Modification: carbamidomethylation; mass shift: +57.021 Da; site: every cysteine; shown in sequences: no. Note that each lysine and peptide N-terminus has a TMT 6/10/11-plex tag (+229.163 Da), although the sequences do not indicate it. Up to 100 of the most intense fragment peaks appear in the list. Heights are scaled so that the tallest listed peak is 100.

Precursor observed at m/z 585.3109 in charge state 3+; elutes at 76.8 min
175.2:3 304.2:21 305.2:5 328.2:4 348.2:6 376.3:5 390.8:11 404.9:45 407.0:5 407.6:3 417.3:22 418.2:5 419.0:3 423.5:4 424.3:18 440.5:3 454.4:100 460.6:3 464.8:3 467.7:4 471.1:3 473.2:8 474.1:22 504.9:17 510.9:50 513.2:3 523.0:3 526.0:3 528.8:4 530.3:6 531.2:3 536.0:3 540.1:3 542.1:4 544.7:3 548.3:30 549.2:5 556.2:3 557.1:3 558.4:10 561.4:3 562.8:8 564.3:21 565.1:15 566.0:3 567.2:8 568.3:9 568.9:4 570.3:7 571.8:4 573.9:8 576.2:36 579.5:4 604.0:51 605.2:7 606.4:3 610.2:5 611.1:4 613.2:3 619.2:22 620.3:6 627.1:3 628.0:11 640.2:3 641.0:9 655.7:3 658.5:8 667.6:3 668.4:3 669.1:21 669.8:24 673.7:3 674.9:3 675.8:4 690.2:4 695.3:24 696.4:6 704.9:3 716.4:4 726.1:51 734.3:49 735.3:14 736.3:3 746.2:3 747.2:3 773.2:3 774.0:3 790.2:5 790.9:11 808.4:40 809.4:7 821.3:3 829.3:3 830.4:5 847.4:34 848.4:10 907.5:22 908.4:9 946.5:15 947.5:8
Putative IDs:
#1 TGCFIVIDAMLER (very high)
Modified residues: only the fixed ones
Error: +0.2 ppm
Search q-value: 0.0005
Measured neutral mass: 1752.911 Da
Residues the ladder does not order: T1-F4, A9-M10
Annotated peaks: 175.2 (y1); 304.2 (y2); 417.3 (y3); 619.2 (y5); 734.3 (y6); 847.4 (y7); 424.3 (y7^2); 946.5 (y8); 474.1 (y8^2); 695.3 (b4); 808.4 (b5); 404.9 (b5^2); 907.5 (b6); 454.4 (b6^2); 510.9 (b7^2); 568.3 (b8^2); 669.1 (b10^2); 726.1 (b11^2); 790.9 (b12^2); 548.3 (y4 or b3); 604.0 (y10^2 or b9^2); 418.2 (y3 M+1); 620.3 (y5 M+1); 696.4 (b4 M+1); 735.3 (y6 M+1); 809.4 (b5 M+1); 848.4 (y7 M+1); 908.4 (b6 M+1); 947.5 (y8 M+1)

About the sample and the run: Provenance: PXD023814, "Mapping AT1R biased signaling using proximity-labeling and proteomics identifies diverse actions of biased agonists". Organism of origin: Homo sapiens. The protease used was trypsin. Method used for fragmentation: CID. Fragment tolerance: 0.5 m/z.